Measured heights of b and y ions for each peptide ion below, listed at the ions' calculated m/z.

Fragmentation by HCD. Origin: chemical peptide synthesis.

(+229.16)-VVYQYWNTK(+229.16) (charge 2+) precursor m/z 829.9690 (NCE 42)
329.239	100	b1
376.276	28	y1
428.307	60	b2
477.323	21	y2
591.366	48	y3
719.429	28	b4
777.446	13	y4
882.492	10	b5
940.509	7	y5
1068.568	4	y6
1182.615	1	b7
1231.631	2	y7

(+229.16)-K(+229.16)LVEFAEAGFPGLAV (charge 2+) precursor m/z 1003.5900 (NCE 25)
302.207	1	y3
456.282	100	y5
587.428	1	b1
603.350	6	y6
638.389	6	b7++
660.372	2	y7
673.908	10	b8++
702.419	37	b9++
731.409	3	y8
775.953	99	b10++
799.581	2	b3
824.479	4	b11++
852.990	35	b12++
909.532	56	b13++
928.623	3	b4
945.050	43	b14++
1075.692	3	b5
1146.729	4	b6
1275.771	7	b7
1346.808	8	b8
1403.830	7	b9
1550.898	41	b10

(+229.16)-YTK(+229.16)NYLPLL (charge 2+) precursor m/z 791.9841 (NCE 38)
245.186	10	y2
342.239	18	y3
393.234	8	b1
455.323	1	y4
483.295	39	b4++
494.281	3	b2
564.826	100	b5++
621.368	64	b6++
669.895	4	b7++
726.437	5	b8++
851.539	2	b3
965.582	7	b4
1128.645	8	b5
1241.729	5	b6

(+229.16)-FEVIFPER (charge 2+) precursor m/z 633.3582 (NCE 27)
175.119	100	y1
377.239	37	b1
401.214	12	y3
506.281	31	b2
548.283	13	y4
605.350	47	b3
661.367	20	y5
718.434	54	b4
760.435	28	y6
865.502	60	b5
889.478	18	y7
1091.597	48	b7

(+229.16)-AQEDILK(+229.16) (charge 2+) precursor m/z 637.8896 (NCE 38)
301.207	47	b1
376.276	70	y1
429.266	28	b2
489.360	39	y2
558.308	21	b3
602.444	52	y3
673.335	100	b4
717.471	16	y4
786.419	31	b5
846.513	10	y5
899.504	21	b6
974.572	12	y6

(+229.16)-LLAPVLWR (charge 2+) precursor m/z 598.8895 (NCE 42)
175.119	65	y1
343.254	62	b1
361.198	14	y2
456.338	65	b2
474.282	6	y3
527.375	100	b3
624.428	19	b4
670.404	21	y5
723.497	41	b5
741.441	19	y6
836.581	13	b6
854.525	29	y7

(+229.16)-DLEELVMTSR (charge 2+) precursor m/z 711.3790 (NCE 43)
175.119	57	y1
262.151	16	y2
345.197	73	b1
363.199	9	y3
458.281	22	b2
494.239	10	y4
587.324	43	b3
593.308	7	y5
706.392	15	y6
716.366	100	b4
829.450	58	b5
835.434	12	y7
928.519	17	b6
964.477	5	y8
1059.559	4	b7
1077.561	18	y9
1247.639	3	b9

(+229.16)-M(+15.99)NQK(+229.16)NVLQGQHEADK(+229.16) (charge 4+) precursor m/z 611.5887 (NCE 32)
376.276	29	y1
414.724	57	y5++
491.303	29	y2
507.264	14	y7++
545.808	7	b5++
562.340	100	y3
584.991	36	b11+++
595.342	79	b6++
628.005	57	b12+++
651.684	14	b13+++
651.884	21	b7++
690.026	14	b14+++
691.382	71	y4
715.913	14	b8++
744.424	21	b9++
808.453	64	b10++
828.441	14	y5

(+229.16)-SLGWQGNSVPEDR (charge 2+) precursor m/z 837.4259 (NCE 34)
175.119	100	y1
290.146	48	y2
317.202	61	b1
419.188	3	y3
430.286	27	b2
487.308	48	b3
516.241	56	y4
594.276	1	y10++
615.310	11	y5
673.387	29	b4
702.342	9	y6
801.446	24	b5
816.385	6	y7
858.467	13	b6
873.406	21	y8
972.510	23	b7
1001.465	12	y9
1059.542	27	b8
1158.610	11	b9
1187.544	8	y10
1244.565	22	y11
1357.650	11	y12
1384.706	2	b11
1499.733	9	b12

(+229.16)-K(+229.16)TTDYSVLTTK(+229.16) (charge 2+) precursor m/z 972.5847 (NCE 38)
376.276	66	y1
477.323	51	y2
577.827	24	b6++
578.371	58	y3
587.428	54	b1
627.361	20	b7++
683.903	10	b8++
688.476	12	b2
691.455	37	y4
734.427	2	b9++
789.523	8	b3
790.524	14	y5
877.556	17	y6
904.550	100	b4
1040.619	36	y7
1067.614	19	b5
1154.646	28	b6
1155.646	16	y8
1253.714	28	b7
1256.694	6	y9
1357.741	12	y10
1366.798	25	b8
1467.846	9	b9
1568.894	3	b10

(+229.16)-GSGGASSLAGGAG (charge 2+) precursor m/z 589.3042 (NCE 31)
147.076	26	y2
204.098	19	y3
261.119	21	y4
332.156	13	y5
445.241	4	y6
488.267	33	b4
559.304	41	b5
646.336	27	b6
733.368	100	b7
846.452	54	b8
917.489	44	b9
974.510	26	b10
1031.532	13	b11